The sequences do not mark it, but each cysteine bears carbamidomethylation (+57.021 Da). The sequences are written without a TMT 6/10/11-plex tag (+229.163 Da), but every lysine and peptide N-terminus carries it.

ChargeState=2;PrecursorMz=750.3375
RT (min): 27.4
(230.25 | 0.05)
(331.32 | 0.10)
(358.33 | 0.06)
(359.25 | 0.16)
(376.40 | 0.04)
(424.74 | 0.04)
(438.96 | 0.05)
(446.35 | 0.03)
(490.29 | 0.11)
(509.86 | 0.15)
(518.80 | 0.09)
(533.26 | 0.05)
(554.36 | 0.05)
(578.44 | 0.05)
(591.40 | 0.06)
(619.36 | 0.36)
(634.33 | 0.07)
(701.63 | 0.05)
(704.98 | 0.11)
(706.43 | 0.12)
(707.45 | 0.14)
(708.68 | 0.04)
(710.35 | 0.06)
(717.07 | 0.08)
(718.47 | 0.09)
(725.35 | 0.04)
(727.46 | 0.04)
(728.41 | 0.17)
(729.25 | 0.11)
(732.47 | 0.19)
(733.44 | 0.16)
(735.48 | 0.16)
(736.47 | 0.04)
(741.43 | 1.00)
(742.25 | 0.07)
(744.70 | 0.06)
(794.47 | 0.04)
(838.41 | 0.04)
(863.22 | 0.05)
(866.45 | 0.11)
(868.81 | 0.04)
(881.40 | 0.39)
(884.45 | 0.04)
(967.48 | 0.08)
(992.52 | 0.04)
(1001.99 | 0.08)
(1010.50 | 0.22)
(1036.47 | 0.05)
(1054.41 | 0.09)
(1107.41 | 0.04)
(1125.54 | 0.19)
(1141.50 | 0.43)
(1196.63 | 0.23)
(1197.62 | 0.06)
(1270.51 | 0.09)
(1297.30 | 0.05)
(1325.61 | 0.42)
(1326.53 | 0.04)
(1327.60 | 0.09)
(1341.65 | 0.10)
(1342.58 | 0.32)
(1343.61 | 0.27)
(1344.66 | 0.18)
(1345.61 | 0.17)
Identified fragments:
  741.43 prec-H2O(2+)
  1141.50 y10
  1325.61 b10
  881.40 y8
  619.36 b3
  1196.63 b9
  1010.50 y9
  1125.54 b8
  359.25 b1
  706.43 b4
  866.45 b5
  490.29 b2
  331.32 a1
  1054.41 b7
  967.48 b6
  634.33 y6
  1197.62 b9 iso1
  591.40 a3
  358.33 y3-NH3
  533.26 y5
  1036.47 b7-H2O
  794.47 y7
  1326.53 b10 iso1
  838.41 a5
  992.52 y9-H2O
  446.35 y4
Peptide call: EMESCTSAAER
Estimated confidence: 99%
Monoisotopic mass: 1498.6595 Da
Precursor error: +0.6 ppm
Intensity explained: 55%
Backbone bonds with an ion: 10 of 10
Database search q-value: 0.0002
Protein's organism: Homo sapiens
Order taken from the database: none

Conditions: The specimen is from Homo sapiens. The protease used was trypsin. The peptide ions were fragmented by CID; the mass spectrometer was Orbitrap Fusion Lumos. Fragment masses are of low resolution, good to about 0.5 m/z.